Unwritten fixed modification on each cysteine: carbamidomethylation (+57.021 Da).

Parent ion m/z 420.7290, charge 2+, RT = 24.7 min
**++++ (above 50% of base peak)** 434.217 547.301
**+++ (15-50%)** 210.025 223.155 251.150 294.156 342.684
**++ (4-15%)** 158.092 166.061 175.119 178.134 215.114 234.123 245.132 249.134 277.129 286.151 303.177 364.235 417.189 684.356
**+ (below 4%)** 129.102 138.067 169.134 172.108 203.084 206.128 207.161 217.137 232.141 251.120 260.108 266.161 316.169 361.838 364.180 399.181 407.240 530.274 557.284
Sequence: [Carbamyl]-LHIMAGR - 0.90
Precursor error: -0.2 ppm | Measured neutral mass: 839.443 Da | Stretches of unproven order: none
Peaks accounted for: 129.102 = a1, 158.092 = y1-NH3, 175.119 = y1, 203.084 = int(MA), 215.114 = y2-NH3, 217.137 = int(IM-CO), 223.155 = int(HI-CO), 232.141 = y2, 245.132 = int(IM), 251.150 = int(HI), 260.108 = int(MAG), 266.161 = a2, 286.151 = y3-NH3, 294.156 = b2, 303.177 = y3, 316.169 = int(IMA), 342.684 = y6^2+, 407.240 = b3, 417.189 = y4-NH3, 434.217 = y4, 530.274 = y5-NH3, 547.301 = y5, 684.356 = y6

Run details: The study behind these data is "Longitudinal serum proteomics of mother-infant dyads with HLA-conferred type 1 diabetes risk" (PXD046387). Organism(s): Homo sapiens. Proteins were cut into peptides with trypsin. Setup: Q Exactive HF, HCD.